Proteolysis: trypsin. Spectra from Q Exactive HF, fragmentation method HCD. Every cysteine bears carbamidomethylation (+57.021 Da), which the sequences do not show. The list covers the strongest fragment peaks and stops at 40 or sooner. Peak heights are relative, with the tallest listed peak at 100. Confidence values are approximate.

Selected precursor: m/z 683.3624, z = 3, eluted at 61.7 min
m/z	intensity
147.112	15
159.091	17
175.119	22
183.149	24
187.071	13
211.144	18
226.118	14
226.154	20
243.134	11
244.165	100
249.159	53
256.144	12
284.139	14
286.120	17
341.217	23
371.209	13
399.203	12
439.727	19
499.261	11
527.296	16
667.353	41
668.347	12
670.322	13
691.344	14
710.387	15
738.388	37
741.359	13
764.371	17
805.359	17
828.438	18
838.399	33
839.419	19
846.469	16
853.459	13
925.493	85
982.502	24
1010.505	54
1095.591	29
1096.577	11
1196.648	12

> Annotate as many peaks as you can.
- 147.112: y1
- 159.091: imm W
- 183.149: internal IP-28
- 211.144: internal IP
- 226.154: y2-18
- 244.165: y2
- 256.144: internal PW-28
- 284.139: internal PW
- 286.120: internal PGM
- 399.203: internal IPGM
- 439.727: b10-18(2+)
- 499.261: b5
- 527.296: y4
- 667.353: b7
- 710.387: a8
- 738.388: b8
- 828.438: y7
- 925.493: y8
- 982.502: a12
- 1010.505: b12
- 1095.591: y10

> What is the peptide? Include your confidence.
RAEAAPAATGGGIPGMLPWPK, high